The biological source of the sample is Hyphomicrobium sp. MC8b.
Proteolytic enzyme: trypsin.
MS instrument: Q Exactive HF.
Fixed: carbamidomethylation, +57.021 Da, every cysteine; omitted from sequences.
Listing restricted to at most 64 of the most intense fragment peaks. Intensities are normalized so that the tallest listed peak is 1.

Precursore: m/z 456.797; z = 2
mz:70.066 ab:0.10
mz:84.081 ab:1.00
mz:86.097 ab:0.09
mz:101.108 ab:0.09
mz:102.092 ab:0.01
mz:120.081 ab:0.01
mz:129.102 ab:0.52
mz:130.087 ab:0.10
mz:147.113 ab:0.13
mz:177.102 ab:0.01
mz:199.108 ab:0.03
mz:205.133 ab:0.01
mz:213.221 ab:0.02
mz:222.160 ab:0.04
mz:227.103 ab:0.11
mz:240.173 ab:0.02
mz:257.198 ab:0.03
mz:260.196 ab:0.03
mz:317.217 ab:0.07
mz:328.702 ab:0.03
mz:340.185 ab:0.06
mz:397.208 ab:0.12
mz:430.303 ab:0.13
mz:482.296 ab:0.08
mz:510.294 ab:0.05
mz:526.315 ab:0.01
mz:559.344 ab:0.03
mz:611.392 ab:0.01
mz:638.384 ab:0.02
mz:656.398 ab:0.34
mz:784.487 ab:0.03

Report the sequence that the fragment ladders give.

Precursor m/z 456.797 at 2+ works out to 911.579 Da neutral mass.

For the y series, read from the C-terminus and start from water plus a proton (19.018):
y1 147.113: +128.095 = K
y2 260.196: +113.083 = L/I
y3 317.217: +57.021 = G
y4 430.303: +113.086 = L/I
y5 559.344: +129.041 = E
y6 656.398: +97.054 = P
y7 784.487: +128.089 = K
Gap from the last y ion to MH+: 128.10 = K

Calculated mass 911.580 Da; matched peptide KKPELGIK. The mass differences alone cannot distinguish L from I.

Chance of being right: 0.99
Explained peaks: y1 147.113, y2 260.196, y3 317.217, y4 430.303, y5 559.344, y6 656.398, y6²⁺ 328.702, y7 784.487, b2 257.198, y1-H2O 129.102, y1-NH3 130.087, y6-H2O 638.384, b2-NH3 240.173, a1 101.108, internal-PEL 340.185, internal-PELG 397.208, internal-PELGI 510.294, imm. P 70.066, imm. K-NH3 84.081, imm. L/I 86.097